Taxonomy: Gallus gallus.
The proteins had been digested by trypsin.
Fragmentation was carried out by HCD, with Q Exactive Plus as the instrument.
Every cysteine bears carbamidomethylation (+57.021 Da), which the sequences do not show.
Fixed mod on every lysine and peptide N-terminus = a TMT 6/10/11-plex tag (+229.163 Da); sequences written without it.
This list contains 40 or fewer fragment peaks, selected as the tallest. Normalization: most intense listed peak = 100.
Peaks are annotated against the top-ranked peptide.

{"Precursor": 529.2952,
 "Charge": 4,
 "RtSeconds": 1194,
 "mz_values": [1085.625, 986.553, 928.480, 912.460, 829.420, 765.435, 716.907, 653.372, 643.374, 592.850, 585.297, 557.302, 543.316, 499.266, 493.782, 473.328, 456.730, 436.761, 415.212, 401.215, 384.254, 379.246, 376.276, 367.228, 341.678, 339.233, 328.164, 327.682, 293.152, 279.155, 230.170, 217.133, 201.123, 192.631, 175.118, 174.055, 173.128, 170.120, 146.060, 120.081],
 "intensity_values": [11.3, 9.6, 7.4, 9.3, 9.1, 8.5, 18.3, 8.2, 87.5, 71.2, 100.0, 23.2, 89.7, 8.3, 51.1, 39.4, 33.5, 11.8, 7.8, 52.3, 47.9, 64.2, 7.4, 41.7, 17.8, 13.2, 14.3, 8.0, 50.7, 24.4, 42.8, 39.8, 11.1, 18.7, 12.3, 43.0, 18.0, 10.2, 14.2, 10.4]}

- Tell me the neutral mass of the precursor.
  2113.152 Da = 4 × (m/z − 1.00728).

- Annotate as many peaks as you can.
  m/z 120.081: Imm-F
m/z 173.128: TV-CO internal
m/z 201.123: TV internal
m/z 230.170: cleaved tag
m/z 293.152: b2++
m/z 339.233: a1
m/z 341.678: b3++
m/z 367.228: b1
m/z 376.276: y1
m/z 379.246: y5++
m/z 415.212: b4++
m/z 436.761: y6++
m/z 456.730: b5-H2O++
m/z 473.328: y2
m/z 493.782: y7++
m/z 543.316: y8++
m/z 557.302: a2
m/z 585.297: b2
m/z 592.850: y9++
m/z 643.374: y10++
m/z 716.907: y11++
m/z 765.435: y12++
m/z 829.420: b4
m/z 912.460: b5-H2O
m/z 986.553: y7
m/z 1085.625: y8

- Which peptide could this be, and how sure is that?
    HW[Dioxidation]PFTVVNDAGRPK (prob. 90%)